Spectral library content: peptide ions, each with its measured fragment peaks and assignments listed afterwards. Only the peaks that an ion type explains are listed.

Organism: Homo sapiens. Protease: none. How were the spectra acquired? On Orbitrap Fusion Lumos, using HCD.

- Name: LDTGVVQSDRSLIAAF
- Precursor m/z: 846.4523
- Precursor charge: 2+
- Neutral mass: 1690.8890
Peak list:
115.086 : 149 (int AA-CO)
120.081 : 591 (F immonium)
143.081 : 221 (int AA)
166.086 : 572 (y1)
185.128 : 145 (int IA)
201.123 : 146 (a2)
229.118 : 259 (b2)
237.123 : 340 (y2)
258.144 : 235 (int TGV)
369.177 : 180 (b4-H2O)
373.171 : 233 (int DTGV)
387.186 : 169 (b4)
458.259 : 153 (a5)
486.255 : 289 (b5)
570.785 : 128 (b11-H2O++)
579.789 : 136 (b11++)
636.335 : 130 (b12++)
979.521 : 460 (y9)
1107.580 : 762 (y10)
1158.576 : 251 (b11)
1206.648 : 999 (y11)
1243.666 : 228 (a12)
1271.659 : 677 (b12)
1356.748 : 223 (a13)
1362.745 : 159 (y13)
1384.745 : 381 (b13)
1455.784 : 192 (b14)
Probability: 0.99